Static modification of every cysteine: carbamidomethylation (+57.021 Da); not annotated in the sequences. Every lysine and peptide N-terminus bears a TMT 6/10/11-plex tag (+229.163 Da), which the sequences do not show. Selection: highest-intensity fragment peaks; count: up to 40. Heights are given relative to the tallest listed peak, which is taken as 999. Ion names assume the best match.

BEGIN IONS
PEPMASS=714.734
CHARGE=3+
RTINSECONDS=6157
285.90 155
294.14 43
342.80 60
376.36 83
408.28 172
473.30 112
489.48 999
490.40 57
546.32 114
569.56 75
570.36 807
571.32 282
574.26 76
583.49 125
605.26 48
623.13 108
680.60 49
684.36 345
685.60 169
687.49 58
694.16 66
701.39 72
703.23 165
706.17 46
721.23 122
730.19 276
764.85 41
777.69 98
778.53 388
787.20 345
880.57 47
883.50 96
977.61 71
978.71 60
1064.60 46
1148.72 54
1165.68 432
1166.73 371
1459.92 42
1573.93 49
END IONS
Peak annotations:
m/z 376.36: y1
m/z 473.30: y2
m/z 570.36: y3
m/z 285.90: y3^2+
m/z 684.36: y4
m/z 342.80: y4^2+
m/z 880.57: y6
m/z 977.61: y7
m/z 489.48: y7^2+
m/z 701.39: b5
m/z 1064.60: b8
m/z 1165.68: b9
m/z 583.49: b9^2+
m/z 680.60: b11^2+
m/z 730.19: b12^2+
m/z 787.20: b13^2+
m/z 574.26: b9-H2O^2+
m/z 623.13: b10-H2O^2+
m/z 721.23: y11^2+ or b12-H2O^2+
m/z 777.69: y12^2+ or b13-H2O^2+
m/z 571.32: y3 M+1
m/z 1166.73: b9 M+1
Ranking:
* TGSLLTDM[Oxidation]TPPVNPPK (confident)
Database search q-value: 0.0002; Source protein: Calnexin (PAPYR_413, A0ABQ8UVM9); Protein positions: 645-660; Stretches of unproven order: T1-L5, T6-M8

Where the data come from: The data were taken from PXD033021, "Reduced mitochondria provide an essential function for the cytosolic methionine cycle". The biological source of the sample is Paratrimastix pyriformis. The sample: material: cells; tmt channels: differential centrifugation subcellular fractions (LOPIT). The proteins were cleaved with trypsin. Acquired on Orbitrap Fusion with CID. Fragment m/z values are accurate only to about 0.5.